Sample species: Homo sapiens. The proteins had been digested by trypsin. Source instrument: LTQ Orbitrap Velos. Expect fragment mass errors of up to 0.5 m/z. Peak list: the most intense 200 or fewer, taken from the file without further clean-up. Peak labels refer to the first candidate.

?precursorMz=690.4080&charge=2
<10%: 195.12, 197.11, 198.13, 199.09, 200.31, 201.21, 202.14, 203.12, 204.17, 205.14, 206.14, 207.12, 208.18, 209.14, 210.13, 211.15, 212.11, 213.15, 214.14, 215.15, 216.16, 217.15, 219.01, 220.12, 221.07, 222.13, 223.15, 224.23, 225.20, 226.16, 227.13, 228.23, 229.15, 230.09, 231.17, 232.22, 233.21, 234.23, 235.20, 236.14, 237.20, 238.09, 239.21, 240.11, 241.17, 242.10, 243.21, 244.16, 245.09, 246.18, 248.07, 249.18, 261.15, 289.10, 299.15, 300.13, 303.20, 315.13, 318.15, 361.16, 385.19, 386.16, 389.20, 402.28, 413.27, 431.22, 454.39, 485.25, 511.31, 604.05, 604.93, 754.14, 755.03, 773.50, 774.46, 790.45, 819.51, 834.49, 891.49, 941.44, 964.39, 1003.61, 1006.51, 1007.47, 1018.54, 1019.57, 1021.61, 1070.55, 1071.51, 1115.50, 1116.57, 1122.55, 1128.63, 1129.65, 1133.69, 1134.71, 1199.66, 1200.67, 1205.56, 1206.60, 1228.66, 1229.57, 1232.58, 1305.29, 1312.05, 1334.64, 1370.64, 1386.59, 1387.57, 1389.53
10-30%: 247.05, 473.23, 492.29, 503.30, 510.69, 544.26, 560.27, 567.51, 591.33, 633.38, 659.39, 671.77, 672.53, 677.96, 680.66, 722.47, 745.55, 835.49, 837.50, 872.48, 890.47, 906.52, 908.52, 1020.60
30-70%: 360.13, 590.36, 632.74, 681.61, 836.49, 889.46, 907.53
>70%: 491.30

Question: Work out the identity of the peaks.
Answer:
y5: 491.30
y6: 590.36
y7: 722.47
y8: 836.49
y9: 907.53
y9 2+: 454.39
y10: 1020.60
y10 2+: 510.69
y11: 1133.69
y11 2+: 567.51
y12 2+: 632.74
b2: 247.05
b3: 360.13
b4: 473.23
b5: 544.26
b7: 790.45
b8: 889.46
b12: 1199.66
y8-NH3: 819.51
y10-NH3: 1003.61
b7-NH3: 773.50
b8-NH3: 872.48
a2: 219.01
parent-H2O 2+: 681.61
b3 isotope: 361.16
y5 isotope: 492.29
y6 isotope: 591.33
y8 isotope: 837.50
y9 isotope: 908.52
y10 isotope: 1021.61
y11 isotope: 1134.71
b12 isotope: 1200.67

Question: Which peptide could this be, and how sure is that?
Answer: {"DMLLANK[Label:2H(4)]VPAAAR[Label:13C(6)]": "very high, 99%"}

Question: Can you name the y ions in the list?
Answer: y5, y6, y7, y8, y9, y10, y11 and y12.

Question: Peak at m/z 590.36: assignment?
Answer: The signal at m/z 590.36 corresponds to y6, namely the last 6 residues (VPAAAR), charge 1+.